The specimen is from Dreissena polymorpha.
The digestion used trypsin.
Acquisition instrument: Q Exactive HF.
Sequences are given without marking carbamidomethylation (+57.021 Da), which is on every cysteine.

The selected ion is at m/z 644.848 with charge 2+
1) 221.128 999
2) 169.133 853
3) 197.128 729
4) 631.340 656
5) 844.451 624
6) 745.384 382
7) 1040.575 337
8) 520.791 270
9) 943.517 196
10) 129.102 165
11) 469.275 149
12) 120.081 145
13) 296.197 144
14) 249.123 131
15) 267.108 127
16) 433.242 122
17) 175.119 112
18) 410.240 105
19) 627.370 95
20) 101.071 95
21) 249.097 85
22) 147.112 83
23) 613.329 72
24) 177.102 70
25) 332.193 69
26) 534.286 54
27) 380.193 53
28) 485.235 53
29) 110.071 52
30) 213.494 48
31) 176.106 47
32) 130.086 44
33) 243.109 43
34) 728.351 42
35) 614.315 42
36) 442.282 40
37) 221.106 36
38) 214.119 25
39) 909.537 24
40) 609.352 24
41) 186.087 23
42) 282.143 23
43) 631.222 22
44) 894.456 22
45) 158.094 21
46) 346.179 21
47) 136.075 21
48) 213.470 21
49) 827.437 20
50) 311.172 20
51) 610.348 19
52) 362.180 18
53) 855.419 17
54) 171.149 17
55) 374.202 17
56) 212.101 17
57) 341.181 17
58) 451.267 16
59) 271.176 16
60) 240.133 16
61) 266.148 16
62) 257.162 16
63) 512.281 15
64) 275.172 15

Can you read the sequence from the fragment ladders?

Precursor (2+) at m/z 644.848: neutral mass 1287.681 Da.

y series, reading in from the C-terminus, initial value water plus a proton (19.018):
y1 147.112: +128.094 = K
y2 275.172: +128.060 = Q
y3 332.193: +57.021 = G
y4 433.242: +101.049 = T
y5 534.286: +101.044 = T
y6 631.340: +97.054 = P
y7 745.384: +114.044 = N
y8 844.451: +99.067 = V
y9 943.517: +99.066 = V
y10 1040.575: +97.058 = P
Step from the final y ion to the whole peptide (MH+): 248.11 = possibly F + T (order not shown)

b series, N-terminal end first, starting from the mass of a proton (1.007):
b2 249.123: +248.116 = possibly F + T (order not shown)
b3 346.179: +97.056 = P

These steps get as far as {248.116}PVVNPTTGQK, leaving the gaps open.

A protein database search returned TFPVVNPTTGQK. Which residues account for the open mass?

248.116 Da is TF, whose residues add up to 248.116.
Total: 1287.682 Da calculated, 1287.681 Da from the precursor.

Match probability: 99%
Annotation:
imm(Q) 101.07
imm(F) 120.08
y1-H2O 129.10
y1-NH3 130.09
y1 147.11
int(GQ-CO) 158.09
int(PV-CO) 169.13
int(GQ) 186.09
int(PV) 197.13
int(NP) 212.10
int(VN) 214.12
a2 221.13
b2 249.12
y2-H2O 257.16
y2 275.17
int(PVV) 296.20
int(VNP) 311.17
y3 332.19
b3 346.18
int(PVVN) 410.24
y4 433.24
int(PTTGQ) 485.24
y10-NH3++ 512.28
y10++ 520.79
y5 534.29
y6-H2O 613.33
y6-NH3 614.32
y6 631.34
y7-NH3 728.35
y7 745.38
y8-NH3 827.44
y8 844.45
y9 943.52
y10 1040.58